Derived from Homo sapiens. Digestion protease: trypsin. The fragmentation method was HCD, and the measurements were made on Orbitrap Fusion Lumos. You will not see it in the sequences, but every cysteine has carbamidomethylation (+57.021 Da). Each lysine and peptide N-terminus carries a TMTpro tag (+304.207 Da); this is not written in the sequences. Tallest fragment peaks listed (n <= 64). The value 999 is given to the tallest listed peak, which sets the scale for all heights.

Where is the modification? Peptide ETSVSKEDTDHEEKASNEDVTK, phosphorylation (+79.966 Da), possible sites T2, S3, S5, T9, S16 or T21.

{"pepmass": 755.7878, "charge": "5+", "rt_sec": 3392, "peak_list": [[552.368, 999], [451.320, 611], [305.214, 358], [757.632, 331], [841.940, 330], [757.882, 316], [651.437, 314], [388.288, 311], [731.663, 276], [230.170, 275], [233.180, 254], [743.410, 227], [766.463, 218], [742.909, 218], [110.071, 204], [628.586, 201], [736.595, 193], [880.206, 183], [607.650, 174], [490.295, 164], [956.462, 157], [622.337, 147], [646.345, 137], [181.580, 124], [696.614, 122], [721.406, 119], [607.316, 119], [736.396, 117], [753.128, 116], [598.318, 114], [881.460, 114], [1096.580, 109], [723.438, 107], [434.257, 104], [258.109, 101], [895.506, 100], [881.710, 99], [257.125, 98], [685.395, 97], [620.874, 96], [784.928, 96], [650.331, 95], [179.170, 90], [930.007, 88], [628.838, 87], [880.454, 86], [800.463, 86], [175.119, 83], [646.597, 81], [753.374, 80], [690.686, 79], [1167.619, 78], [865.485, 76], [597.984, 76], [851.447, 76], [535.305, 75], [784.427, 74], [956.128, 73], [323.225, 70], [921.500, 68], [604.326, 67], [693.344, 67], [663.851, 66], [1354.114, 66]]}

b6++ at 620.874, b7++ at 685.395 and b8++ at 742.909: consistent with T9, not with S5. Putting the modification on T9 matches b3+ at 622.337, b4+ at 721.406 and b8++ at 742.909; putting it on S3 does not. Localization to T9 is in line with b3+ at 622.337, b4+ at 721.406 and b8++ at 742.909; localization to T2 is not. The modification is located at T9, i.e. ETSVSKEDT[Phospho]DHEEKASNEDVTK.

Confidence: confident, 98%
Fragment assignments: immonium H = 110.071, intact tag = 305.214, b1+ = 434.257, y1+ = 451.320, b2+ = 535.305, y2+ = 552.368, b3-H2O+ = 604.326, b6++ = 620.874, b3+ = 622.337, y3+ = 651.437, b7++ = 685.395, b4+ = 721.406, b8++ = 742.909, b8++ M+1 = 743.410, y4+ = 766.463, b9-H3PO4++ = 784.427, b9-H3PO4++ M+1 = 784.928, y9++ = 800.463, b10-H3PO4++ = 841.940, y5+ = 895.506, y7+ = 1096.580, y8+ = 1167.619